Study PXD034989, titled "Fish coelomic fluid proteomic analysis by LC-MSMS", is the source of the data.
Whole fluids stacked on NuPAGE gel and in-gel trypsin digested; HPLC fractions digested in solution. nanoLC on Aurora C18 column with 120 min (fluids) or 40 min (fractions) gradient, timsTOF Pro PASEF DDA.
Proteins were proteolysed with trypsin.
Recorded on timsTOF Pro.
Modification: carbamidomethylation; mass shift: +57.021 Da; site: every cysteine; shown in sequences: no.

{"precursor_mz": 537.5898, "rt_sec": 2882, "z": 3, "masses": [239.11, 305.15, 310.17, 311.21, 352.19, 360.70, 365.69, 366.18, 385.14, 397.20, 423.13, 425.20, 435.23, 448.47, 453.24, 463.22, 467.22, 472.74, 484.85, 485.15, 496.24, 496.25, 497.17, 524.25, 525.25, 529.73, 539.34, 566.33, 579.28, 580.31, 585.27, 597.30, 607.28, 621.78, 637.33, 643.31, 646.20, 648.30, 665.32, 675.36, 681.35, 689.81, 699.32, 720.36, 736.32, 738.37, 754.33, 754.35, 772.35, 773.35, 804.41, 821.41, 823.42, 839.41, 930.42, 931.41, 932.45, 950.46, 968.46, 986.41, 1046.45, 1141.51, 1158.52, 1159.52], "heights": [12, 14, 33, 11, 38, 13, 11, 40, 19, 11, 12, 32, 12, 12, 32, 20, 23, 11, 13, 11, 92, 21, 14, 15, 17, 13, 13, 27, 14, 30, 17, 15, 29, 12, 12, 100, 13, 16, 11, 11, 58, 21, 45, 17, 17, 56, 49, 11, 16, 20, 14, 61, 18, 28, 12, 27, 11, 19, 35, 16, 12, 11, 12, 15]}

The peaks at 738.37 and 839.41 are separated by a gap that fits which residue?
The distance between the peaks is 101.04, which fits the residue mass of threonine (T), 101.05.

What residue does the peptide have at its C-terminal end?
Residue: lysine (K).

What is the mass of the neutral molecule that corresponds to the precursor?
Using (m/z − 1.00728) × 3, the mass is 1609.748 Da.

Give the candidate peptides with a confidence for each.
TLTHLDGTEFADYK - 0.90

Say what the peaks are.
239.11 internal TH
310.17 y2+
352.19 internal LTH
366.18 internal HLD
425.20 y3+
435.23 b4-H2O+
453.24 b4+
467.22 internal THLD
496.24 y4+
566.33 b5+
643.31 y5+
648.30 y11++
681.35 b6+
689.81 y12-H2O++
720.36 b7-H2O+
738.37 b7+
754.35 y6-H2O+
772.35 y6+
821.41 b8-H2O+
839.41 b8+
930.42 y8+
950.46 b9-H2O+
968.46 b9+
1141.51 y10-NH3+
1158.52 y10+
1159.52 y10+ iso1